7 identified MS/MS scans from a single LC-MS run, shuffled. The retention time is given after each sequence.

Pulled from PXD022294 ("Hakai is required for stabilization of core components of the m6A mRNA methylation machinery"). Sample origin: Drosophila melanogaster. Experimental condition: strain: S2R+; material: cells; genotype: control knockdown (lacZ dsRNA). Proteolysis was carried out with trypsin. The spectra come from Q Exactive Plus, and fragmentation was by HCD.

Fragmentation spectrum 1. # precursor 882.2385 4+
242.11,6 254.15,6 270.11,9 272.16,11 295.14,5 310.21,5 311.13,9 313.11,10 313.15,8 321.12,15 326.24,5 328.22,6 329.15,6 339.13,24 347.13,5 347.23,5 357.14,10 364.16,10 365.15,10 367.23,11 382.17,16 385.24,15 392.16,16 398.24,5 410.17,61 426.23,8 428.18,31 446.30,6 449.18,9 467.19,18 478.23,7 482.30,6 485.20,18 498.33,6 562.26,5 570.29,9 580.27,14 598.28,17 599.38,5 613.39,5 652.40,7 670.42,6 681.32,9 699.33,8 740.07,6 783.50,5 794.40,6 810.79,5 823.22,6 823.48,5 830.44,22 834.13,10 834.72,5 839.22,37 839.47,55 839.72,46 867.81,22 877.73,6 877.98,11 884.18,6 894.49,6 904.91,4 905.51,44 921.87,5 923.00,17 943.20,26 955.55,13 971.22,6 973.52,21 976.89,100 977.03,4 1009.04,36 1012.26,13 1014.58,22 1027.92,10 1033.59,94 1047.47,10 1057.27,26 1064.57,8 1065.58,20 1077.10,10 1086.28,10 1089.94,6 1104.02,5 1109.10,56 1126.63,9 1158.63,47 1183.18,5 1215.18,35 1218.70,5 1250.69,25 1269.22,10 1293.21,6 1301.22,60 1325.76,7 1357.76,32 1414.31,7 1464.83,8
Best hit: DGPSAGITIITALVSLATGKPVRQDIAM[+15.9949]TGEVSLK
ID confidence: confident
Annotation: a3 = 242.11; int. GIT-H2O = 254.15; b3 = 270.11; int. GIT = 272.16; int. ITI-H2O = 310.21; int. GPSA = 313.15; int. ITI = 328.22; a4 = 329.15; b4-H2O = 339.13; y3 = 347.23; b4 = 357.14; int. GITI = 385.24; b5-H2O = 410.17; int. PSAGI = 426.23; b5 = 428.18; y4 = 446.30; b6-H2O = 467.19; b6 = 485.20; a7 = 570.29; b7-H2O = 580.27; b7 = 598.28; b8-H2O = 681.32; b8 = 699.33; b9-H2O = 794.40; y15 2+ = 830.44; y24 3+ = 834.13; y33 4+ = 839.22; y33 4+ isotope = 839.47; y33 4+ 2nd isotope = 839.72; y25 3+ = 867.81; precursor-H2O 4+ = 877.73; precursor-NH3 4+ = 877.98; y16 2+ = 894.49; y26 3+ = 905.51; y17 2+ = 923.00; y27 3+ = 943.20; y18 2+ = 973.52; y28 3+ = 976.89; y19 2+ = 1009.04; y29 3+ = 1014.58; y30 3+ = 1033.59; y31 3+ = 1057.27; y10 = 1064.57; y20 2+ = 1065.58; y21-CH4SO 2+ = 1077.10; y32 3+ = 1086.28; y21 2+ = 1109.10; y22-CH4SO 2+ = 1126.63; y22 2+ = 1158.63; y23-CH4SO 2+ = 1183.18; y23 2+ = 1215.18; y24-CH4SO 2+ = 1218.70; y24 2+ = 1250.69; y25-CH4SO 2+ = 1269.22; y25 2+ = 1301.22; y26-CH4SO 2+ = 1325.76; y26 2+ = 1357.76; y27 2+ = 1414.31; y28 2+ = 1464.83
RT (min): 217.4

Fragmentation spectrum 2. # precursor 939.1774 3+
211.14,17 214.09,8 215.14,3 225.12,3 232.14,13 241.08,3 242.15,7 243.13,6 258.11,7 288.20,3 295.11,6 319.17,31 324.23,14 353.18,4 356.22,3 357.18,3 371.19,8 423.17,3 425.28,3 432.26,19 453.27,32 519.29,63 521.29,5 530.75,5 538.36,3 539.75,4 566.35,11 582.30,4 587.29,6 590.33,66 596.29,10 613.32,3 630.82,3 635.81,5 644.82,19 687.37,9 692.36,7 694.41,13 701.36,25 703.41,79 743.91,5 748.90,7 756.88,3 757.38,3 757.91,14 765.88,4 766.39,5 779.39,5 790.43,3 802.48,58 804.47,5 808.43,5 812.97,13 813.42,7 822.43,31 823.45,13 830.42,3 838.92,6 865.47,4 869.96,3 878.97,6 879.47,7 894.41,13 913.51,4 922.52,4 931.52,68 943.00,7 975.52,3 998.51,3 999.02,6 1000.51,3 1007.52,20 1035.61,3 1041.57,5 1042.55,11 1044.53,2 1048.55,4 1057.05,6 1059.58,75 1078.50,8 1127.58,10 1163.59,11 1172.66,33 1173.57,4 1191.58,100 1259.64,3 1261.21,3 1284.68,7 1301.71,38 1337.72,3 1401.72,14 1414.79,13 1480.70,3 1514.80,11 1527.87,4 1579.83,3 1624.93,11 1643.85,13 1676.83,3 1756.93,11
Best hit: FM[+15.9949]QSLRDPSLPLLELQEVIASISGR
ID confidence: probable
Annotation: int. LP = 211.14; int. LE-CO = 215.14; int. LE-H2O = 225.12; y2 = 232.14; int. LQ = 242.15; int. LE = 243.13; int. QE = 258.11; b2 = 295.11; y3 = 319.17; int. LPL = 324.23; int. ELQ-H2O = 353.18; int. LLE = 356.22; int. QEV = 357.18; int. ELQ = 371.19; b3 = 423.17; y4 = 432.26; int. PLLE = 453.27; y5 = 519.29; y10-H2O 2+ = 521.29; b9-H2O 2+ = 530.75; b9 2+ = 539.75; int. PLLEL = 566.35; b10-H2O 2+ = 587.29; y6 = 590.33; b10 2+ = 596.29; b11-H2O 2+ = 635.81; b11 2+ = 644.82; b12-H2O 2+ = 692.36; int. PLLELQ = 694.41; b12 2+ = 701.36; y7 = 703.41; b13-H2O 2+ = 748.90; b13 2+ = 757.91; b6 = 779.39; y8 = 802.48; y15 2+ = 812.97; b14-H2O 2+ = 813.42; b14 2+ = 822.43; b7-CH4SO = 830.42; b15-H2O 2+ = 869.96; b15 2+ = 878.97; b15 2+ isotope = 879.47; b7 = 894.41; y9-H2O = 913.51; y9 = 931.52; b16 2+ = 943.00; b17-H2O 2+ = 998.51; b17-NH3 2+ = 999.02; b17 2+ = 1007.52; y10-H2O = 1041.57; y10-NH3 = 1042.55; b18-NH3 2+ = 1048.55; b18 2+ = 1057.05; y10 = 1059.58; b9 = 1078.50; b10-CH4SO = 1127.58; a10 = 1163.59; y11 = 1172.66; b10-H2O = 1173.57; b10 = 1191.58; y23 2+ = 1261.21; y12-NH3 = 1284.68; y12 = 1301.71; b12-CH4SO = 1337.72; b12 = 1401.72; y13 = 1414.79; b13 = 1514.80; y14 = 1527.87; y15 = 1624.93; b14 = 1643.85; b15 = 1756.93
RT (min): 217.2

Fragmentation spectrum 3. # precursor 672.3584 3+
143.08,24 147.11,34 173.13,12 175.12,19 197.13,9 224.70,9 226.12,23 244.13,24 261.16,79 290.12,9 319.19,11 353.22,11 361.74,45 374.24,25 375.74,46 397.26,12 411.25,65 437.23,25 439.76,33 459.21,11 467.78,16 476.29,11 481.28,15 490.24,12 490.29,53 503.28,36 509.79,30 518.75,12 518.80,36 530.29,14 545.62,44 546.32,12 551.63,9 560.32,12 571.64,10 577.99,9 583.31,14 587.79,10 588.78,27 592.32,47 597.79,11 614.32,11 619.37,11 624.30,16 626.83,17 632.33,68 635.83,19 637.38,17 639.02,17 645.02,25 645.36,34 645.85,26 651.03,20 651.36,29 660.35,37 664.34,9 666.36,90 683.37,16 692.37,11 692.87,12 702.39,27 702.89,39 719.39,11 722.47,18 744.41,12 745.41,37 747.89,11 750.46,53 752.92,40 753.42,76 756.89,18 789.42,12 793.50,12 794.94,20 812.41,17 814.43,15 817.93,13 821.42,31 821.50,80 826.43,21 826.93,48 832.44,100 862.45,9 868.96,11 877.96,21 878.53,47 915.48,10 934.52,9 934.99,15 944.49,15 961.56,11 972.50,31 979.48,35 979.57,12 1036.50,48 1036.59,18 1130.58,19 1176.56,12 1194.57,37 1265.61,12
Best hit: KPRPASIAGTGM[+15.9949]SLEEINK
ID confidence: confident
Annotation: y1 = 147.11; y2-NH3 = 244.13; y2 = 261.16; b6 2+ = 319.19; y3 = 374.24; b7 2+ = 375.74; b8 2+ = 411.25; b9 2+ = 439.76; int. SLEE = 459.21; b10-H2O 2+ = 481.28; y8 2+ = 490.24; b10 2+ = 490.29; y4 = 503.28; b11-H2O 2+ = 509.79; y9 2+ = 518.75; b11 2+ = 518.80; b12-H2O 2+ = 583.31; y11-H2O 2+ = 588.78; b12 2+ = 592.32; y11 2+ = 597.79; y5-H2O = 614.32; b6-H2O = 619.37; y12-H2O 2+ = 624.30; b13-H2O 2+ = 626.83; y5 = 632.33; b13 2+ = 635.83; b6 = 637.38; precursor-CH4SO 3+ = 651.03; precursor-CH4SO 3+ isotope = 651.36; precursor-H2O 3+ = 666.36; b14-H2O 2+ = 683.37; b14 2+ = 692.37; b14 2+ isotope = 692.87; a7 = 722.47; y6 = 745.41; b15-H2O 2+ = 747.89; b7 = 750.46; b15 2+ = 756.89; a8 = 793.50; b16-H2O 2+ = 812.41; y7-H2O = 814.43; b16 2+ = 821.42; b8 = 821.50; y7 = 832.44; b17-H2O 2+ = 868.96; b17 2+ = 877.96; b9 = 878.53; y8-CH4SO = 915.48; b18 2+ = 934.99; b10-H2O = 961.56; y9-CH4SO = 972.50; y8 = 979.48; b10 = 979.57; y9 = 1036.50; b11 = 1036.59; y11-CH4SO = 1130.58; y11-H2O = 1176.56; y11 = 1194.57; y12 = 1265.61
RT (min): 84.3

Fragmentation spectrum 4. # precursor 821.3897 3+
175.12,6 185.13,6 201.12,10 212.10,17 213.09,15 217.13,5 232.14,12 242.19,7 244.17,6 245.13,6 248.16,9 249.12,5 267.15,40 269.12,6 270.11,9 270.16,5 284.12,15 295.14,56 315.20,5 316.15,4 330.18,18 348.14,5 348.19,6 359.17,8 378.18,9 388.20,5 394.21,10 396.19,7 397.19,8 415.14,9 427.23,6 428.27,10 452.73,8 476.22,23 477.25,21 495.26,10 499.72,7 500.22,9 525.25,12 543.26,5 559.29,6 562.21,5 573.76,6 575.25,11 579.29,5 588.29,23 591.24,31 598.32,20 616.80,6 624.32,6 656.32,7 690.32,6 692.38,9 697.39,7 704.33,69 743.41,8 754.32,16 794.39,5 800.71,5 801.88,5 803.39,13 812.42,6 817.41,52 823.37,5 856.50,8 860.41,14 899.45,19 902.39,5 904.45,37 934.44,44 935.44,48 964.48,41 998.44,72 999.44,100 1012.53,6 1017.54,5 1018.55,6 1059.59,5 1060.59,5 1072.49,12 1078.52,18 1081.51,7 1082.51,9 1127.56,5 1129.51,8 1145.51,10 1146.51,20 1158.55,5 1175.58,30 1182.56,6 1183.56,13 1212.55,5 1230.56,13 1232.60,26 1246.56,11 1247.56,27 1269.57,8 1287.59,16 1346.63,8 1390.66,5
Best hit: KIWC[+125.0477]FGPDGTGPNFILDC[+125.0477]TK
ID confidence: confident
Annotation: b2 = 242.19; y2 = 248.16; int. GPN = 269.12; int. GPD = 270.11; int. PNF = 359.17; b3 = 428.27; y3 = 476.22; int. WC[+125.0477]F = 562.21; y9 2+ = 588.29; y4 = 591.24; y10 2+ = 616.80; b4 = 656.32; y5 = 704.33; y14 2+ = 801.88; b5 = 803.39; y6 = 817.41; b14 2+ = 823.37; b6 = 860.41; y7 = 964.48; b8 = 1072.49; y8 = 1078.52; b9 = 1129.51; y9-NH3 = 1158.55; y9 = 1175.58; b10-H2O = 1212.55; b10 = 1230.56; y10 = 1232.60; b11-H2O = 1269.57; b11 = 1287.59; y12 = 1390.66
RT (min): 212.7

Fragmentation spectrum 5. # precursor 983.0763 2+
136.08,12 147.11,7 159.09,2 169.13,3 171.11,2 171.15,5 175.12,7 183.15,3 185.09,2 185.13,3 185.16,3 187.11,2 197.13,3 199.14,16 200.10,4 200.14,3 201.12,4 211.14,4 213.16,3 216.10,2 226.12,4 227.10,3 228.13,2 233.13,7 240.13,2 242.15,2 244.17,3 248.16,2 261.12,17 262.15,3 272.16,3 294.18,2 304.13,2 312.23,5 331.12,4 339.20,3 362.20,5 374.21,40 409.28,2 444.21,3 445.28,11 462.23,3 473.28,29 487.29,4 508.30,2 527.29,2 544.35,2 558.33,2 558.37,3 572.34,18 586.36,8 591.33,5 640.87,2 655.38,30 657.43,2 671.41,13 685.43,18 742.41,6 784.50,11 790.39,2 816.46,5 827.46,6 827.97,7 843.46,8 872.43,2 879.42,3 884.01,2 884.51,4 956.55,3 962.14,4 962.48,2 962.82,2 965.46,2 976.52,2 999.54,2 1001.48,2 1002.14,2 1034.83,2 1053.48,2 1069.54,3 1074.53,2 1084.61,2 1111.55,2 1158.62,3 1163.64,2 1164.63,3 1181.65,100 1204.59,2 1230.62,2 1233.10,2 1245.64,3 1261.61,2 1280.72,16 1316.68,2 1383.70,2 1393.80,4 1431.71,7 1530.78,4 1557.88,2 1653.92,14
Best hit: VVLPYLVPQLTSPPVNTK
ID confidence: confident
Annotation: immonium Y = 136.08; y1 = 147.11; int. VP-CO = 169.13; a2 = 171.15; int. LP-CO = 183.15; int. SP = 185.09; int. VL-CO = 185.16; int. VP = 197.13; b2 = 199.14; int. LP = 211.14; int. VL = 213.16; int. NT = 216.10; int. PQ = 226.12; int. PY-CO = 233.13; int. QL = 242.15; y2 = 248.16; int. PY = 261.12; int. PPV = 294.18; b3 = 312.23; int. PQL = 339.20; y3 = 362.20; int. LPY = 374.21; b4 = 409.28; int. VLPY = 473.28; int. LPYL = 487.29; int. PQLTS = 527.29; a5 = 544.35; y5 = 558.33; b5 = 572.34; y11 2+ = 591.33; y12 2+ = 640.87; y6 = 655.38; a6 = 657.43; b6 = 685.43; y7 = 742.41; b7 = 784.50; y15 2+ = 827.46; y15 2+ isotope = 827.97; y8 = 843.46; y16 2+ = 884.01; y16 2+ isotope = 884.51; y9 = 956.55; y10 = 1084.61; y11-H2O = 1163.64; y11-NH3 = 1164.63; y11 = 1181.65; y12 = 1280.72; y13 = 1393.80; y15 = 1653.92
RT (min): 205.0

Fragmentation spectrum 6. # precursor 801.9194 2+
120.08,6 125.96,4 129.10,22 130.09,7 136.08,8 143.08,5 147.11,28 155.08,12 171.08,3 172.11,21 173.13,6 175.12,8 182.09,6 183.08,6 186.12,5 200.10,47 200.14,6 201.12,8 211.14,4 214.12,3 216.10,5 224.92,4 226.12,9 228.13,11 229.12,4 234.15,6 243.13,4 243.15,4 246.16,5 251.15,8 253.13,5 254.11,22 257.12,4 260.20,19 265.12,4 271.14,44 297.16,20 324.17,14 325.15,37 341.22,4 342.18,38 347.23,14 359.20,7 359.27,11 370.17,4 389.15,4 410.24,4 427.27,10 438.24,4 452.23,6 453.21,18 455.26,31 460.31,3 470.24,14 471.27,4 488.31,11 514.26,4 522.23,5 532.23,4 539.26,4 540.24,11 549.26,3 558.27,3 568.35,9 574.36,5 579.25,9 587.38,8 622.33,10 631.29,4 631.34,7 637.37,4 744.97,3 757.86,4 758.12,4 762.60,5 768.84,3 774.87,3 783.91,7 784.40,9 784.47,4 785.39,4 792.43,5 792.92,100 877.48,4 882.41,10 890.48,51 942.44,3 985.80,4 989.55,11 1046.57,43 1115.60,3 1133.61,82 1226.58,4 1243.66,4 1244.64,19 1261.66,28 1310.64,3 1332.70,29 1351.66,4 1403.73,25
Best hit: QAAAQSGVSSEVEVLK
ID confidence: confident
Annotation: y1-H2O = 129.10; y1-NH3 = 130.09; int. AA = 143.08; y1 = 147.11; a2 = 172.11; b2-H2O = 182.09; b2-NH3 = 183.08; b2 = 200.10; int. EV-CO = 201.12; int. AAA = 214.12; int. QS = 216.10; int. EV = 229.12; a3 = 243.15; b3-H2O = 253.13; b3-NH3 = 254.11; y2 = 260.20; b3 = 271.14; b4-H2O = 324.17; b4-NH3 = 325.15; b4 = 342.18; y3 = 359.27; b5-H2O = 452.23; b5-NH3 = 453.21; b5 = 470.24; y4 = 488.31; b6-H2O = 539.26; b6-NH3 = 540.24; y5 = 587.38; y12-H2O 2+ = 622.33; y12 2+ = 631.34; precursor-H2O 2+ = 792.92; y8 = 890.48; y9 = 989.55; y10 = 1046.57; y11-H2O = 1115.60; y11 = 1133.61; b13-H2O = 1226.58; y12-H2O = 1243.66; y12-NH3 = 1244.64; y12 = 1261.66; y13 = 1332.70; y14 = 1403.73
RT (min): 103.2

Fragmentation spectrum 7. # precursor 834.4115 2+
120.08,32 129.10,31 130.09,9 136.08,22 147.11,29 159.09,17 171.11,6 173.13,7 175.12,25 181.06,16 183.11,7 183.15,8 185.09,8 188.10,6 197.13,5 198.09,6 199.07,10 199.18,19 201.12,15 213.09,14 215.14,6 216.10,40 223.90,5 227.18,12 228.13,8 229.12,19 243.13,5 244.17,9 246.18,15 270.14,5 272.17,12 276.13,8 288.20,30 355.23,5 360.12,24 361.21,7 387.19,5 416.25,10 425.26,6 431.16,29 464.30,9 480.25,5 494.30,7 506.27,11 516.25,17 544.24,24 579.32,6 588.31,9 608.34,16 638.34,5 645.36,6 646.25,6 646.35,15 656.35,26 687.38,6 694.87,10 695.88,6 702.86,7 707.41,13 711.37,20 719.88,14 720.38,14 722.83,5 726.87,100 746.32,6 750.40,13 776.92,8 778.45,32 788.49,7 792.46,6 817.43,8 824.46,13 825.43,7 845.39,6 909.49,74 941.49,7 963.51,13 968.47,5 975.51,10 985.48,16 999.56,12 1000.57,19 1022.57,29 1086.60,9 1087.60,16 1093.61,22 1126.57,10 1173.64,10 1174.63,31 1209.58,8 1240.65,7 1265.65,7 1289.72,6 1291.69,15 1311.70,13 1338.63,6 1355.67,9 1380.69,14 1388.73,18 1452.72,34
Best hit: SQPDM[+15.9949]AIMAVNTFVK
ID confidence: confident
Annotation: immonium F = 120.08; y1-H2O = 129.10; y1-NH3 = 130.09; y1 = 147.11; a2 = 188.10; b2-H2O = 198.09; b2-NH3 = 199.07; b2 = 216.10; y2 = 246.18; int. PDM[+15.9949] = 360.12; int. PDM[+15.9949]A = 431.16; y4 = 494.30; int. PDM[+15.9949]AI = 544.24; y5 = 608.34; b6 = 646.25; y13-CH4SO 2+ = 694.87; y6 = 707.41; y13 2+ = 726.87; y7 = 778.45; y8 = 909.49; y9 = 1022.57; y10 = 1093.61; y11 = 1240.65; y12 = 1355.67; y13-CH4SO = 1388.73; y13 = 1452.72
RT (min): 161.8